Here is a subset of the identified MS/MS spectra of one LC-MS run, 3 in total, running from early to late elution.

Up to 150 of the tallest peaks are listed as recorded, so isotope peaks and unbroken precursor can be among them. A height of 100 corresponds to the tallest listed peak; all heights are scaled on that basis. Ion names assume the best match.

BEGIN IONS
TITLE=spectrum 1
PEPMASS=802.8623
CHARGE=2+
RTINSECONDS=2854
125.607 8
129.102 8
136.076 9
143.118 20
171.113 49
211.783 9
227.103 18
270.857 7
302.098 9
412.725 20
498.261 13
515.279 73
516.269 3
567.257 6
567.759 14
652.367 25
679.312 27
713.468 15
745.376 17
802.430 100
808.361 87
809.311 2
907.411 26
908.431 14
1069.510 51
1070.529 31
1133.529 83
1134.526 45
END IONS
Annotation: 679.31 y6 | 808.36 y7 | 907.41 y8 | 1133.53 y10 | 567.26 y10++ | 171.11 b2 | 143.12 a2 | 227.10 internal-PE | 302.10 internal-ADD | 1134.53 y10 isotope
Peptide call: GLADDPEVEATNM(+15.99)AR (0.90)
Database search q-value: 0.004

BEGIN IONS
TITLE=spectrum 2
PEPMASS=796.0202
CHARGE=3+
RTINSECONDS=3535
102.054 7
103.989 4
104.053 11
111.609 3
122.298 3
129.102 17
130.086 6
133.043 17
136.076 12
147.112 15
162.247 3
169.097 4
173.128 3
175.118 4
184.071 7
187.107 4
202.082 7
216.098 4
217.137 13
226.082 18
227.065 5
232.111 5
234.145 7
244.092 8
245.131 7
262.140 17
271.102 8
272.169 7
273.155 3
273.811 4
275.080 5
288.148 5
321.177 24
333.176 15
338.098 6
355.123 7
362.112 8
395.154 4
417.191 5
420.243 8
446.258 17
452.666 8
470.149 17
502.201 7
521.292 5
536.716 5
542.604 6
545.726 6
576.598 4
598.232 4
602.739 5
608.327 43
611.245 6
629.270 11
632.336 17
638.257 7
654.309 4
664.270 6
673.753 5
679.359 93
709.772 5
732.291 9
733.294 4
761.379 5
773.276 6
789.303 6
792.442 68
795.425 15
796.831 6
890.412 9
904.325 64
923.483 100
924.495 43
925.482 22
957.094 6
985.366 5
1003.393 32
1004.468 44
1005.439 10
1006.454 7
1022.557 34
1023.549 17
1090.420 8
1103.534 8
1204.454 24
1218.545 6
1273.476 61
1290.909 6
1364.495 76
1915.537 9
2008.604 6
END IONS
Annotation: 147.11 y1 | 234.15 y2 | 321.18 y3 | 420.24 y4 | 521.29 y5 | 608.33 y6 | 679.36 y7 | 792.44 y8 | 923.48 y9 | 1022.56 y10 | 288.15 b2 | 417.19 b3 | 629.27 b5 | 789.30 b6 | 395.15 b6++ | 904.33 b7 | 452.67 b7++ | 1003.39 b8 | 502.20 b8++ | 1090.42 b9 | 545.73 b9++ | 1204.45 b10 | 602.74 b10++ | 1364.50 b11 | 732.29 b12++ | 129.10 y1-H2O | 130.09 y1-NH3 | 536.72 b9-H2O++ | 673.75 b11-H2O++ | 169.10 internal-VS-H2O | 184.07 internal-SN-H2O | 187.11 internal-VS | 202.08 internal-SN | 217.14 internal-MI-CO | 245.13 internal-MI | 275.08 internal-NC(+57.02) | 362.11 internal-SNC(+57.02) | 102.05 imm. E | 104.05 imm. M | 133.04 imm. C(cam)
Peptide call: MREPDC(+57.02)DVSNC(+57.02)VMIASTVSSK (0.99)
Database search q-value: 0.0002
Probably co-isolated: ENEDVNEEWLADK [z=2] - 244.09 b2 | 262.14 y2 | 333.18 y3 | 446.26 y4 | 632.34 y5 | 761.38 y6 | 1004.47 y8 | 1103.53 y9

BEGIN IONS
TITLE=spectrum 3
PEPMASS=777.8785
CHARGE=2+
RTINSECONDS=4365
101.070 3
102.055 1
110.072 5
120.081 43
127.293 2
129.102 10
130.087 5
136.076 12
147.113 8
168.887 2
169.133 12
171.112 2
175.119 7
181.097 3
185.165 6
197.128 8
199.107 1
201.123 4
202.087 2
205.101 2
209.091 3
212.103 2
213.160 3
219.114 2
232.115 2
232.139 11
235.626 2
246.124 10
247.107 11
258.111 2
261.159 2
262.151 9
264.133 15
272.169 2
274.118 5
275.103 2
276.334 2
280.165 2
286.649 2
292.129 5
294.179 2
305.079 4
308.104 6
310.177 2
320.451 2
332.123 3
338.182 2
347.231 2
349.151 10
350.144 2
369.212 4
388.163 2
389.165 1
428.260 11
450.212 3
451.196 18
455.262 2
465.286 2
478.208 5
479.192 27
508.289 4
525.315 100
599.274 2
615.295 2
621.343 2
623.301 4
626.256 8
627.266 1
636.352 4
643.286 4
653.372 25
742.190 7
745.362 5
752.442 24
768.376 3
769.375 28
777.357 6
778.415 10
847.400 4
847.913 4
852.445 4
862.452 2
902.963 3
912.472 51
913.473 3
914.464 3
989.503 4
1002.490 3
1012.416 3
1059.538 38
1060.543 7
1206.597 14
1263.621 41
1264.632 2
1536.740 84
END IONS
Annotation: 175.12 y1 | 232.14 y2 | 428.26 y4 | 525.32 y5 | 653.37 y6 | 752.44 y7 | 912.47 y8 | 1059.54 y9 | 1206.60 y10 | 1263.62 y11 | 292.13 b2 | 349.15 b3 | 643.29 b5 | 508.29 y5-NH3 | 636.35 y6-NH3 | 274.12 b2-H2O | 275.10 b2-NH3 | 332.12 b3-NH3 | 478.21 b4-H2O | 479.19 b4-NH3 | 626.26 b5-NH3 | 101.07 a1 | 264.13 a2 | 615.30 a5 | 769.38 prec-NH3++ | 169.13 internal-PV-CO | 197.13 internal-PV | 294.18 internal-PPV | 308.10 internal-FC(+57.02) | 388.16 internal-C(+57.02)VQ | 120.08 imm. F | 136.08 imm. Y | 913.47 y8 isotope | 1060.54 y9 isotope | 1264.63 y11 isotope
Peptide call: QYGFFC(+57.02)VQPPVGR (0.99)
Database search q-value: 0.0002

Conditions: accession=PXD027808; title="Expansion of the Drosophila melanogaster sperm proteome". The sample comes from Drosophila melanogaster. Sperm in LDS buffer with reducing agent, 1D SDS-PAGE, in-gel trypsin digestion; nano C18 EASY-spray column, 120 min acetonitrile gradient; Q Exactive, data-dependent Top 20 MS/MS. Experimental condition: strain: w1118; material: sperm from seminal vesicles; time: 7 days old; medium: cornmeal medium. Digestion of the proteins employed trypsin. The peptides were measured on Q Exactive.